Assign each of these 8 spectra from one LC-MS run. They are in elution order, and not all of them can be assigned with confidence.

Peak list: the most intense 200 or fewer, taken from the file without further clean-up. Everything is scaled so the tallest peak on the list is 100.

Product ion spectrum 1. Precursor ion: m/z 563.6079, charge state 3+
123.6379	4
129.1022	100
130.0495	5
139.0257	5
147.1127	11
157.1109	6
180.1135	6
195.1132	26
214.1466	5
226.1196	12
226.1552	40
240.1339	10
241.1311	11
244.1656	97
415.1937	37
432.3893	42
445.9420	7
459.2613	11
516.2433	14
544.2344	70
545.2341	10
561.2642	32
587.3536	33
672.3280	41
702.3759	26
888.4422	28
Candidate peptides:
1) REEEKEGEDKSQPK (confident)
Elemental formula: C68H113N21O29
Error: +0.3 ppm
Explained intensity: 77%
From protein: Protein phosphatase 1 regulatory subunit 12A (PPP1R12A, O14974)
Protein's organism: Homo sapiens
Fragment ions:
| m/z | ion |
|---|---|
| 129.1022 | y1-H2O |
| 244.1656 | y2 |
| 544.2344 | b4 |
| 672.3280 | b5 |
| 226.1552 | y2-H2O |
| 415.1937 | b3 |
| 587.3536 | y5 |
| 888.4422 | y8 |
| 702.3759 | y6 |
| 516.2433 | a4 |
| 226.1196 | int. QP |
| 147.1127 | y1 |
| 459.2613 | y4 |
| 545.2341 | b4 M+1 |

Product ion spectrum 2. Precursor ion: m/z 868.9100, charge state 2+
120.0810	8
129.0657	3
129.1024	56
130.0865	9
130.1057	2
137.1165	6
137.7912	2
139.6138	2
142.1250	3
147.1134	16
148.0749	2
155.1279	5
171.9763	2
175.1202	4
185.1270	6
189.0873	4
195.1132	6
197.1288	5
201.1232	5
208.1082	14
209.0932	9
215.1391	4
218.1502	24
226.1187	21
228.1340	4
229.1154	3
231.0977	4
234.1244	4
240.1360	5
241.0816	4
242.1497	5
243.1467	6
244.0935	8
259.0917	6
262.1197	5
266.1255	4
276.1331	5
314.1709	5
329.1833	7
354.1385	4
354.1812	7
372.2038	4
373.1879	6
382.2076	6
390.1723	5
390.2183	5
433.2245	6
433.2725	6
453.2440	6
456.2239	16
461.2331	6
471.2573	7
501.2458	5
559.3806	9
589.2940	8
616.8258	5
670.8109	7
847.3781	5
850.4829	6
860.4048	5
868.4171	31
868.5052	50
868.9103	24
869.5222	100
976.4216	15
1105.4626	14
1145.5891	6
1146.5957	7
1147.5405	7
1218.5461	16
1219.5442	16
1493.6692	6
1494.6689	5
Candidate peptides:
1) KNFQLEEEEQNEAK with an M+1 precursor (probable)
Elemental formula: C73H114N20O29
Explained intensity: 38%
From protein: NEDD8 ultimate buster 1 (NUB1, Q9Y5A7)
Protein's organism: Homo sapiens
Fragment ions:
| m/z | ion |
|---|---|
| 129.1024 | y1-H2O |
| 218.1502 | y2 |
| 226.1187 | b2-NH3 |
| 147.1134 | y1 |
| 1218.5461 | y10 |
| 1219.5442 | y10 M+1 |
| 976.4216 | y8 |
| 1105.4626 | y9 |
| 130.0865 | y1-NH3 |
| 120.0810 | F immonium |
| 589.2940 | y5 |
| 329.1833 | y3-H2O |
| 1147.5405 | b9 |
| 243.1467 | b2 |
| 461.2331 | y4 |
| 1493.6692 | y12 |
| 373.1879 | b3-NH3 |
| 1494.6689 | y12 M+1 |
| 847.3781 | y7 |
| 390.2183 | b3 |
| 201.1232 | y2-NH3 |
| 501.2458 | b4-NH3 |
| 372.2038 | b3-H2O |
| 130.1057 | y1-H2O M+1 |

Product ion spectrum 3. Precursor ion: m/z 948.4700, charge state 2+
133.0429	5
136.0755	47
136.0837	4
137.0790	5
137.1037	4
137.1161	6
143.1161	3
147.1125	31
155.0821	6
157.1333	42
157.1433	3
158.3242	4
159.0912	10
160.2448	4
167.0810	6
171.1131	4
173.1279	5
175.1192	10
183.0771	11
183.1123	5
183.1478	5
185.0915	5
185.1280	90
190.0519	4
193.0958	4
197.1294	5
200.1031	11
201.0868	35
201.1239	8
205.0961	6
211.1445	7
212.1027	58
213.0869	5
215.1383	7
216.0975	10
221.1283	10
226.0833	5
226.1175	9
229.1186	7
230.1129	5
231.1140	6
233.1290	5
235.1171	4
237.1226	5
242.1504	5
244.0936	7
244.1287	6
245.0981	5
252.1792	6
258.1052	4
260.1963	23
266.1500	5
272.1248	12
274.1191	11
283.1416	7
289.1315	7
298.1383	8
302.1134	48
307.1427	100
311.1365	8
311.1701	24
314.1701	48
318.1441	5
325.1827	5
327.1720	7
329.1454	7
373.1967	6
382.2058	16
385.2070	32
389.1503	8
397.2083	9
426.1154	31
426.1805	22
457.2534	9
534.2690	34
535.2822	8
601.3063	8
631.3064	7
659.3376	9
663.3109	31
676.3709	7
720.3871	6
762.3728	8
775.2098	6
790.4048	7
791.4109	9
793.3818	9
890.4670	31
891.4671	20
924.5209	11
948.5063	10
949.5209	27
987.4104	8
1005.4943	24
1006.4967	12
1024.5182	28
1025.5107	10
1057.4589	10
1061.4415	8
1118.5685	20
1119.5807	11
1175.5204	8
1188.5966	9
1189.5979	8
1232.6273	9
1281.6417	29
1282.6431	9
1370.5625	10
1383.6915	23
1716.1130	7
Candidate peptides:
1) LAEAQTYLDKVENIC[+57.0215]K with an M+1 precursor (possible)
2) LAEAQ[+0.9840]TYLDKVENIC[+57.0215]K (possible)
From protein: Antiviral innate immune response effector IFIT1 (IFIT1, P09914)
Protein's organism: Homo sapiens
Fragment ions for the leading candidate:
| m/z | ion |
|---|---|
| 307.1427 | y2 |
| 185.1280 | b2 |
| 212.1027 | int. QT-H2O |
| 314.1701 | b3 |
| 136.0755 | Y immonium |
| 157.1333 | a2 |
| 201.0868 | int. AE |
| 534.2690 | y4 |
| 385.2070 | b4 |
| 147.1125 | y1 |
| 890.4670 | b8 |
| 663.3109 | y5 |
| 1281.6417 | y10 |
| 1005.4943 | b9 |
| 891.4671 | b8 M+1 |
| 272.1248 | int. AEA |
| 1006.4967 | b9 M+1 |
| 200.1031 | int. AQ |
| 274.1191 | int. IC[+57.0215] |
| 183.0771 | int. AE-H2O |
| 216.0975 | int. EN-CO |
| 1282.6431 | y10 M+1 |
| 311.1365 | int. EAQ-H2O |
| 201.1239 | int. LD-CO |
| 762.3728 | y6 |
| 229.1186 | int. LD |
| 289.1315 | y2-H2O |
| 244.0936 | int. EN |
| 329.1454 | int. EAQ |
| 244.1287 | int. DK |
| 133.0429 | C(cam) immonium |
| 230.1129 | int. QT |
| 137.0790 | Y immonium M+1 |
| 226.0833 | int. EN-H2O |

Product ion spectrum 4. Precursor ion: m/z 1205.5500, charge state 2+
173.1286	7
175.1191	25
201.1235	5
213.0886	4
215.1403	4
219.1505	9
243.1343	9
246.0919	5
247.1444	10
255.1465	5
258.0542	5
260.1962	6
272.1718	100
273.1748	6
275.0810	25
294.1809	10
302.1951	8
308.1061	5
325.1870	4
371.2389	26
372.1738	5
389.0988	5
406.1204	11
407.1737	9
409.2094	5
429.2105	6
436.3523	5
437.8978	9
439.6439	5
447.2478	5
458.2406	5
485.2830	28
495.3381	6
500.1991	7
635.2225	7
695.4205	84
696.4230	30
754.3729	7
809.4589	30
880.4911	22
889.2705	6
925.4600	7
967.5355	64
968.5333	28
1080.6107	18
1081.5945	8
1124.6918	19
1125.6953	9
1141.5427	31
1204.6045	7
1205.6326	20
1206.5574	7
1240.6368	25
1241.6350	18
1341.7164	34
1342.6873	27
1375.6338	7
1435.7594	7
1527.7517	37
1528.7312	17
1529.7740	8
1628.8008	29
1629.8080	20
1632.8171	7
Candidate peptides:
1) VFC[+57.0215]NMETGETC[+57.0215]ISANPLNVPR with an M+1 precursor (possible)
2) VFC[+57.0215]N[+0.9840]METGETC[+57.0215]ISANPLNVPR (unlikely)
From protein: Collagen alpha-1(III) chain (COL3A1, P02461)
Protein's organism: Homo sapiens
Fragment ions for the leading candidate:
| m/z | ion |
|---|---|
| 272.1718 | y2 |
| 695.4205 | y6 |
| 967.5355 | y9 |
| 1527.7517 | y14 |
| 696.4230 | y6 M+1 |
| 809.4589 | y7 |
| 1628.8008 | y15 |
| 968.5333 | y9 M+1 |
| 485.2830 | y4 |
| 371.2389 | y3 |
| 1240.6368 | y11 |
| 275.0810 | int. C[+57.0215]N |
| 175.1191 | y1 |
| 880.4911 | y8 |
| 1629.8080 | y15 M+1 |
| 1241.6350 | y11 M+1 |
| 1080.6107 | y10 |
| 406.1204 | int. C[+57.0215]NM |
| 247.1444 | b2 |
| 219.1505 | a2 |
| 407.1737 | b3 |
| 173.1286 | int. IS-CO |
| 635.2225 | b5-NH3 |
| 273.1748 | y2 M+1 |
| 246.0919 | int. NM |
| 201.1235 | int. IS |
| 255.1465 | y2-NH3 |
| 308.1061 | int. FC[+57.0215] |
| 325.1870 | int. NPL |

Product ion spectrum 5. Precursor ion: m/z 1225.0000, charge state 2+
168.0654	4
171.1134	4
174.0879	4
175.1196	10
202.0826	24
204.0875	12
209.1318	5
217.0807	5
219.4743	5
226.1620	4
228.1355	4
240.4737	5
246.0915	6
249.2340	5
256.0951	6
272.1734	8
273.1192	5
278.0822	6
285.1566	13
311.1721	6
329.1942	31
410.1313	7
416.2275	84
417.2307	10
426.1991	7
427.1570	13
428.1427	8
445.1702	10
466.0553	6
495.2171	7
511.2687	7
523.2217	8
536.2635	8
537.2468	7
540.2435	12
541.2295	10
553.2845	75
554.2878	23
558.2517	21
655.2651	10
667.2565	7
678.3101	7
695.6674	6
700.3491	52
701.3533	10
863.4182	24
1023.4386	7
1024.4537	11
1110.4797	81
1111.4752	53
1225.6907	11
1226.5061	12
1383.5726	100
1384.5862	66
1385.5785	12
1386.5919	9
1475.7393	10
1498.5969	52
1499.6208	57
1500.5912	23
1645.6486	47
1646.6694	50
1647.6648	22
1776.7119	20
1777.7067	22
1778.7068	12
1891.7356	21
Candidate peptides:
1) NSADGLN[+0.9840]MFDGTDSC[+57.0215]YFHSGPR (likely)
2) NSADGLNMFDGTDSC[+57.0215]YFHSGPR with an M+1 precursor (unlikely)
From protein: 1,4-alpha-glucan-branching enzyme (GBE1, Q04446)
Protein's organism: Homo sapiens
Fragment ions for the leading candidate:
| m/z | ion |
|---|---|
| 1383.5726 | y12 |
| 416.2275 | y4 |
| 1110.4797 | y9 |
| 553.2845 | y5 |
| 1384.5862 | y12 M+1 |
| 1111.4752 | y9 M+1 |
| 1498.5969 | y13 |
| 700.3491 | y6 |
| 1645.6486 | y14 |
| 329.1942 | y3 |
| 202.0826 | b2 |
| 863.4182 | y7 |
| 554.2878 | y5 M+1 |
| 1777.7067 | y15 M+1 |
| 1891.7356 | y16 |
| 558.2517 | b6 |
| 1776.7119 | y15 |
| 427.1570 | b5-H2O |
| 1385.5785 | y12 M+2 |
| 1778.7068 | y15 M+2 |
| 540.2435 | b6-H2O |
| 701.3533 | y6 M+1 |
| 655.2651 | b7-H2O |
| 417.2307 | y4 M+1 |
| 175.1196 | y1 |
| 445.1702 | b5 |
| 541.2295 | b6-NH3 |
| 1386.5919 | y12 M+3 |
| 272.1734 | y2 |
| 536.2635 | y5-NH3 |
| 428.1427 | b5-NH3 |
| 1023.4386 | y8 |
| 256.0951 | b3-NH3 |
| 273.1192 | b3 |
| 217.0807 | int. TD |
| 171.1134 | int. GL |
| 174.0879 | a2 |

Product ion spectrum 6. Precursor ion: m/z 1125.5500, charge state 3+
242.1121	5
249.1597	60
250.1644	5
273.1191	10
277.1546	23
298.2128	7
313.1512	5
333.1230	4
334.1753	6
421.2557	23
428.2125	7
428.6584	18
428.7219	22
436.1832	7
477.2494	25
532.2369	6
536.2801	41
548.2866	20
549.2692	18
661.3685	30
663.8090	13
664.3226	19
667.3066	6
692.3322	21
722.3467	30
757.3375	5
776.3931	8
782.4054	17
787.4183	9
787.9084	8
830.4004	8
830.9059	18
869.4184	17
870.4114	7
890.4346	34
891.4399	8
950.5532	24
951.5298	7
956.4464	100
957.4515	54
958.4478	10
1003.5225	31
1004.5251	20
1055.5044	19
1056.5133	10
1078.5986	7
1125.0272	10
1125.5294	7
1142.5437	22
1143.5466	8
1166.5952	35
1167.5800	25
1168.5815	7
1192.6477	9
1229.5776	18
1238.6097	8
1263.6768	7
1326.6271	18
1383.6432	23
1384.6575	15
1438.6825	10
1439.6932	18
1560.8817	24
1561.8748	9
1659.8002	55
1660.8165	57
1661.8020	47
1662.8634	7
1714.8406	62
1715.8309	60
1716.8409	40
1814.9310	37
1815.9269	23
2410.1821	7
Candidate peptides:
1) [+43.0058]-DRLLLATMESMNGGKLYSNAYLNDLAGC[+57.0215]IK (possible)
2) DRLLLATMESMNGGK[+43.0058]LYSNAYLNDLAGC[+57.0215]IK (possible)
From protein: Aldehyde dehydrogenase 1A1 (ALDH1A1, P00352)
Protein's organism: Homo sapiens
Fragment ions for the leading candidate:
| m/z | ion |
|---|---|
| 1714.8406 | y15 |
| 1715.8309 | y15 M+1 |
| 1716.8409 | y15 M+2 |
| 1166.5952 | y10 |
| 890.4346 | y8 |
| 1003.5225 | y9 |
| 661.3685 | y6 |
| 477.2494 | y4 |
| 1004.5251 | y9 M+1 |
| 548.2866 | y5 |
| 830.9059 | b15^2+ |
| 1438.6825 | y13 |
| 273.1191 | int. SNA |
| 891.4399 | y8 M+1 |
| 776.3931 | y7 |
| 436.1832 | int. YSNA |
| 298.2128 | int. LLA |
| 333.1230 | int. SMN |

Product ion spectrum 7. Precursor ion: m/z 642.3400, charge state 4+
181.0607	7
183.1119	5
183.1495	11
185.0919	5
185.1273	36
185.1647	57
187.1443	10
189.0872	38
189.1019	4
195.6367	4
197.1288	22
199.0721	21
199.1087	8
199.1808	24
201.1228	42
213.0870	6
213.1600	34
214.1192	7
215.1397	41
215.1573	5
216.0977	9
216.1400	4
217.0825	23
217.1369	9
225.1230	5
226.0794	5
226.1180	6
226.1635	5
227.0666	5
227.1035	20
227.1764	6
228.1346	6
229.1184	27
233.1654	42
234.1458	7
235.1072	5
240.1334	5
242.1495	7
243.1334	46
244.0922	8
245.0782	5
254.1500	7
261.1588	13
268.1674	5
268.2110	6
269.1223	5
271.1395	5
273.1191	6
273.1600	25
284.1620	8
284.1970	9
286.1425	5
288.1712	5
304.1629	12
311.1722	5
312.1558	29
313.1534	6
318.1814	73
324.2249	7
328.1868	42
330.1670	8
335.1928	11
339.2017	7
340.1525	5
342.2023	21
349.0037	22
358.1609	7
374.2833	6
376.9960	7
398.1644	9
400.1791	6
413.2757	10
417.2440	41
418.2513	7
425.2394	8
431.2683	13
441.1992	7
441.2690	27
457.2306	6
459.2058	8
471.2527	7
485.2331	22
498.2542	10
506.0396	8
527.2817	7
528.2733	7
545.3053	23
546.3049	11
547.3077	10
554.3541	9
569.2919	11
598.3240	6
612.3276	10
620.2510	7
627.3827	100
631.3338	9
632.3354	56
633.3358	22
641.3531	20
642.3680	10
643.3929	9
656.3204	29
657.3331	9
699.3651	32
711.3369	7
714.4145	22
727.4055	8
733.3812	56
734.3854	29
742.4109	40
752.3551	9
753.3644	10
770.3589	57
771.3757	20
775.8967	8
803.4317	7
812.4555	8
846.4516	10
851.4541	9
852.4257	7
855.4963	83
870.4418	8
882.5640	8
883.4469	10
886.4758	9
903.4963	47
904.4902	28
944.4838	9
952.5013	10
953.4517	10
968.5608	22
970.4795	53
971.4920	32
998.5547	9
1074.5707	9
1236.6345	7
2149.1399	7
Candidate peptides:
1) DTLELLHQKDDQ[+0.9840]ILGLTSQLER (possible)
2) DTLELLHQ[+0.9840]KDDQILGLTSQLER (unlikely)
3) DTLELLHQKDDQILGLTSQLER with an M+1 precursor (unlikely)
From protein: TBC1 domain family member 2B (TBC1D2B, Q9UPU7)
Protein's organism: Homo sapiens
Fragment ions for the leading candidate:
| m/z | ion |
|---|---|
| 632.3354 | y5 |
| 733.3812 | y6 |
| 903.4963 | y8 |
| 417.2440 | y3 |
| 189.0872 | a2 |
| 734.3854 | y6 M+1 |
| 312.1558 | b3-H2O |
| 273.1600 | y4^2+ |
| 217.0825 | b2 |
| 545.3053 | y4 |
| 633.3358 | y5 M+1 |
| 199.0721 | b2-H2O |
| 304.1629 | y2 |
| 546.3049 | y4 M+1 |
| 846.4516 | y7 |
| 284.1970 | int. ILG |
| 886.4758 | y8-NH3 |
| 998.5547 | y9-H2O |
| 775.8967 | b13^2+ |
| 330.1670 | b3 |
| 459.2058 | b4 |
| 528.2733 | y4-NH3 |
| 418.2513 | y3 M+1 |
| 852.4257 | b15-NH3^2+ |
| 441.1992 | b4-H2O |
| 358.1609 | int. DQ[+0.9840]I |

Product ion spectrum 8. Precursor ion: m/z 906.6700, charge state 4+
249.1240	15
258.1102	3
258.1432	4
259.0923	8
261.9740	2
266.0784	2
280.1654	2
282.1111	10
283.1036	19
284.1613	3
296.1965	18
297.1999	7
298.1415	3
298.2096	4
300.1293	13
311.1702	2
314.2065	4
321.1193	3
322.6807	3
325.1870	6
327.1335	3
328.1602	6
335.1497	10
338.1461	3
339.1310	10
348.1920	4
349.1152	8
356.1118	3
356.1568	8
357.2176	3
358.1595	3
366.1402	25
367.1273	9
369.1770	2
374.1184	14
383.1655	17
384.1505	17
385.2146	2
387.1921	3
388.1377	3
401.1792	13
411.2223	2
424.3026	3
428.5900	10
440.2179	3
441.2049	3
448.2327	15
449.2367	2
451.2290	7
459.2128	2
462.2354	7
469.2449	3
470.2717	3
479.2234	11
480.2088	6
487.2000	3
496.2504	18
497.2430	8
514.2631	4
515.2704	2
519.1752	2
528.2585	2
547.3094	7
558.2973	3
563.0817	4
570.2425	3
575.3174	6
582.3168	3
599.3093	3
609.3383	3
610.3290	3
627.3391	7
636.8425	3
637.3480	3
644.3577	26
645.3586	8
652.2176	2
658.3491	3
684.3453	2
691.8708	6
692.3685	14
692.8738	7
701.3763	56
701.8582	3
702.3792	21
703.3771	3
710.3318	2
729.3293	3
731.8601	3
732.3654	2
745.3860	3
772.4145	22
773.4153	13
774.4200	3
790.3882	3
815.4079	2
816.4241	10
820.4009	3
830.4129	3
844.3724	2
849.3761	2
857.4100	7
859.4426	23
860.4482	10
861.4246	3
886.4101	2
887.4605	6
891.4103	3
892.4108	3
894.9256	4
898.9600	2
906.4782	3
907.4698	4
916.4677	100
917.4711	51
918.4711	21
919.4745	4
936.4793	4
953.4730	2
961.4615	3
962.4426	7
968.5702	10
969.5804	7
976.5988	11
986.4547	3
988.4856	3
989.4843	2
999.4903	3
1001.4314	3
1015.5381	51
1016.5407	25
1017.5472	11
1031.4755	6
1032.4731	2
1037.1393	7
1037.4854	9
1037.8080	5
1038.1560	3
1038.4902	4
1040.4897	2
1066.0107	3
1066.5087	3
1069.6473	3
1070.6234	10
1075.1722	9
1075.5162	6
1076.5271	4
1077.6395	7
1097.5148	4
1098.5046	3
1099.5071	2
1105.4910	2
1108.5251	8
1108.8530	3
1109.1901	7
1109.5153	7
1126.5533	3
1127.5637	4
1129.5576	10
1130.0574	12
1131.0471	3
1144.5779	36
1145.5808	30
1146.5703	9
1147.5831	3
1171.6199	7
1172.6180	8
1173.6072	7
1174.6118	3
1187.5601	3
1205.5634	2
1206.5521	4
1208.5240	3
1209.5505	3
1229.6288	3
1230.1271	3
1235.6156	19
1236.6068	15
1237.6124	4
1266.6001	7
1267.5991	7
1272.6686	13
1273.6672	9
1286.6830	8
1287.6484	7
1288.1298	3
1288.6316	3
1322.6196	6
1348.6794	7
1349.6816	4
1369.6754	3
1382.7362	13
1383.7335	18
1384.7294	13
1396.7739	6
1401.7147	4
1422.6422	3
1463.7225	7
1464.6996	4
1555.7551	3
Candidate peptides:
1) GNQTIDEEYDSIKN[+0.9840]NIEEEEKEVGSAGPVIC[+57.0215]R (possible)
2) GNQTIDEEYDSIKNN[+0.9840]IEEEEKEVGSAGPVIC[+57.0215]R (unlikely)
3) GNQTIDEEYDSIKNNIEEEEKEVGSAGPVIC[+57.0215]R with an M+1 precursor (unlikely)
From protein: Proton myo-inositol cotransporter (SLC2A13, Q96QE2)
Protein's organism: Homo sapiens
Fragment ions for the leading candidate:
| m/z | ion |
|---|---|
| 916.4677 | y9 |
| 701.3763 | y6 |
| 1015.5381 | y10 |
| 917.4711 | y9 M+1 |
| 1144.5779 | y11 |
| 1145.5808 | y11 M+1 |
| 644.3577 | y5 |
| 1016.5407 | y10 M+1 |
| 859.4426 | y8 |
| 772.4145 | y7 |
| 702.3792 | y6 M+1 |
| 918.4711 | y9 M+2 |
| 283.1036 | b3-NH3 |
| 496.2504 | b5-H2O |
| 384.1505 | b4-NH3 |
| 383.1655 | b4-H2O |
| 448.2327 | y3 |
| 374.1184 | int. DEE |
| 300.1293 | b3 |
| 401.1792 | b4 |
| 1272.6686 | y12 |
| 773.4153 | y7 M+1 |
| 1017.5472 | y10 M+2 |
| 860.4482 | y8 M+1 |
| 335.1497 | y2 |
| 1075.1722 | y28^3+ |
| 1273.6672 | y12 M+1 |
| 645.3586 | y5 M+1 |
| 259.0923 | int. EE |
| 547.3094 | y4 |
| 1075.5162 | y28^3+ M+1 |
| 325.1870 | int. AGPV |
| 514.2631 | b5 |
| 894.9256 | y16^2+ |
| 258.1432 | int. EK |
| 919.4745 | y9 M+3 |
| 1401.7147 | y13 |
| 1127.5637 | y11-NH3 |
| 637.3480 | y12^2+ M+1 |
| 358.1595 | int. IDE |
| 703.3771 | y6 M+2 |
| 1066.0107 | y19^2+ |
| 636.8425 | y12^2+ |
| 830.4129 | y15^2+ |
| 487.2000 | int. IDEE |
| 999.4903 | y18-H2O^2+ |
| 1066.5087 | y19^2+ M+1 |
| 356.1118 | int. DEE-H2O |
| 774.4200 | y7 M+2 |
| 820.4009 | y22^3+ |
| 322.6807 | y5^2+ |
| 388.1377 | int. EEE |
| 515.2704 | b5 M+1 |
| 449.2367 | y3 M+1 |
| 684.3453 | y6-NH3 |
| 886.4101 | y16-NH3^2+ |

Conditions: Biological source: Homo sapiens. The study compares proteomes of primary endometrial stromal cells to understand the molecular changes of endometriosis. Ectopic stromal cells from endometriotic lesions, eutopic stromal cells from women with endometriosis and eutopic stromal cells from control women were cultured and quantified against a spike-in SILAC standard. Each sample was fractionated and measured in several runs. Sample details: material: eutopic endometrial stromal cells; method: SILAC spike-in standard, Q Exactive LC-MS/MS. Proteins were subjected to digestion with trypsin. Precursors were fragmented using HCD.